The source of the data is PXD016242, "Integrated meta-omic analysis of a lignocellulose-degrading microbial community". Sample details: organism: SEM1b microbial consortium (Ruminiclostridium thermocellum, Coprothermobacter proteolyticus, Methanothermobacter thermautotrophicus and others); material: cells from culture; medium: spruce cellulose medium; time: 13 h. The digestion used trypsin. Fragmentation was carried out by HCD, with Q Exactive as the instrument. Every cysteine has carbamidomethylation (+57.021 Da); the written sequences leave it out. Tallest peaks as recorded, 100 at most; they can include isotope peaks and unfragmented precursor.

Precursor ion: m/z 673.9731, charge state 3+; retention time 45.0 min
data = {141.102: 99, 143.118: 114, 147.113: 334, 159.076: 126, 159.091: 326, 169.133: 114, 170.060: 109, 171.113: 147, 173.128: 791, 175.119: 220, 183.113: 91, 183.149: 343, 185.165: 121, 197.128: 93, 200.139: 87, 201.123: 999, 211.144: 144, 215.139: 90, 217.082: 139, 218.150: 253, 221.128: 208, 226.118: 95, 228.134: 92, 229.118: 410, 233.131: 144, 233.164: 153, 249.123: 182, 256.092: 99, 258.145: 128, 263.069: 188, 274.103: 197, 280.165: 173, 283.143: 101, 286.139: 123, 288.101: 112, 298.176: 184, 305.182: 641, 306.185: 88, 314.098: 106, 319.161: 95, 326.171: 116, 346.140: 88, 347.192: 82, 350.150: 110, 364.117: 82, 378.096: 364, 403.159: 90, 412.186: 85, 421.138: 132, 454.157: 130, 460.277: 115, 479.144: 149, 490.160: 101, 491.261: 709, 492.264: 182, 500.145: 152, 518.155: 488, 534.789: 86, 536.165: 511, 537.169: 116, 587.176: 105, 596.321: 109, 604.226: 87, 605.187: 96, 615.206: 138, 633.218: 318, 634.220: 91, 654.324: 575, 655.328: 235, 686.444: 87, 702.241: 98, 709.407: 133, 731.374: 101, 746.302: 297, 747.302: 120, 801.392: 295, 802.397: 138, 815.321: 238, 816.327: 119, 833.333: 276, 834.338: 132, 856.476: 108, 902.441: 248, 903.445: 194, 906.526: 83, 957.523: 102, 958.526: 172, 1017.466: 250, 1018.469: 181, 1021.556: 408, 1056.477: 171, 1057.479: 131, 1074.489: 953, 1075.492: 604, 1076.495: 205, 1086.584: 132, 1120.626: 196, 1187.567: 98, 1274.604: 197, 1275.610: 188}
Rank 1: GTM[+15.9949]DDPISIGDTFYWSAK
Probability: 0.99
Mods: oxidation on M3; Molecular formula: C90H130N20O31S; Monoisotopic mass: 2018.8932 Da; Precursor mass error: +2.1 ppm; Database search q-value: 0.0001; Species: Acetivibrio thermocellus; Order taken from the database: G1-T2, M3-D4
Peak labels: {"143.118": "IG-CO internal", "147.113": "y1", "159.076": "b2", "159.091": "immonium W", "171.113": "IG internal", "183.149": "PI-CO internal", "200.139": "y2-H2O", "201.123": "y2-NH3", "211.144": "PI internal", "217.082": "DT internal", "218.150": "y2", "221.128": "TF-CO internal", "249.123": "TF internal", "256.092": "GDT-H2O internal", "258.145": "SIG internal", "263.069": "M[+15.9949]D internal", "274.103": "GDT internal", "280.165": "PIS-H2O internal", "286.139": "IGD internal", "288.101": "b3-H2O", "298.176": "PIS internal", "305.182": "y3", "306.185": "y3 iso1", "326.171": "DPI internal", "350.150": "YW internal", "364.117": "TM[+15.9949]D internal", "378.096": "M[+15.9949]DD internal", "412.186": "TFY internal", "421.138": "b4", "479.144": "TM[+15.9949]DD internal", "491.261": "y4", "492.264": "y4 iso1", "518.155": "b5-H2O", "536.165": "b5", "537.169": "b5 iso1", "615.206": "b6-H2O", "633.218": "b6", "634.220": "b6 iso1", "654.324": "y5", "655.328": "y5 iso1", "746.302": "b7", "747.302": "b7 iso1", "801.392": "y6", "802.397": "y6 iso1", "815.321": "b8-H2O", "816.327": "b8-H2O iso1", "833.333": "b8", "834.338": "b8 iso1", "902.441": "y7", "903.445": "y7 iso1", "1017.466": "y8", "1018.469": "y8 iso1", "1056.477": "y9-H2O", "1057.479": "y9-H2O iso1", "1074.489": "y9", "1075.492": "y9 iso1", "1076.495": "y9 iso2", "1187.567": "y10", "1274.604": "y11", "1275.610": "y11 iso1"}